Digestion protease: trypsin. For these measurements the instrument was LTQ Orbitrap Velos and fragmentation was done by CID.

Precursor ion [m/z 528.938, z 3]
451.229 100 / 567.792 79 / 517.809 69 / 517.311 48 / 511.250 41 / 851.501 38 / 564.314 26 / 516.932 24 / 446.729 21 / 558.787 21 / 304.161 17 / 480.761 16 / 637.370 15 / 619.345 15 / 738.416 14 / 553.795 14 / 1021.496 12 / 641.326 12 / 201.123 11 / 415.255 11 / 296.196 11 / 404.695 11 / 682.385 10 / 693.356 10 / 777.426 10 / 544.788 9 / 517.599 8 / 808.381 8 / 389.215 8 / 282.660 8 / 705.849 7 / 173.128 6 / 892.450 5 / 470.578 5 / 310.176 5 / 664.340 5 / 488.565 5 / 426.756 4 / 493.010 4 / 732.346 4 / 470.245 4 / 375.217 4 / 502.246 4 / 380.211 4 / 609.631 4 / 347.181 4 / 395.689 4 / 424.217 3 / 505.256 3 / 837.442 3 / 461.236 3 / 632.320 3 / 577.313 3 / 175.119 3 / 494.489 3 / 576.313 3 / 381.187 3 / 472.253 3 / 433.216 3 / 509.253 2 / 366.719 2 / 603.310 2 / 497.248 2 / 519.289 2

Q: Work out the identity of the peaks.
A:
  175.119 y1 +R
  304.161 y2 +Q[Deamidated]
  451.229 y3 +F
  564.314 y4 +L
  282.660 y4^2
  693.356 y5 +E
  347.181 y5^2
  808.381 y6 +D
  404.695 y6^2
  461.236 y7^2 +L
  381.187 b4
  577.313 b6 +PV
  664.340 b7 +S
  777.426 b8 +L
  389.215 b8^2
  892.450 b9 +D
  446.729 b9^2
  1021.496 b10 +E
  511.250 b10^2
  567.792 b11^2 +L
  641.326 b12^2 +F
  705.849 b13^2 +Q[Deamidated]
  433.216 y3-H2O
  395.689 y6-H2O^2
  380.211 b8-H2O^2
  502.246 b10-H2O^2
  558.787 b11-H2O^2
  632.320 b12-H2O^2
  173.128 internal SL-CO
  201.123 internal SL

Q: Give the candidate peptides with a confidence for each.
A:
1. SGVHPVSLDELFQ[Deamidated]R: 99%

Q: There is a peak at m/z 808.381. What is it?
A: Assignment for m/z 808.381: y6, i.e. the last 6 residues (DELFQR), charge 1+.

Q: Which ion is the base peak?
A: The m/z 451.229 peak is y3, meaning the last 3 residues (FQR), charge 1+.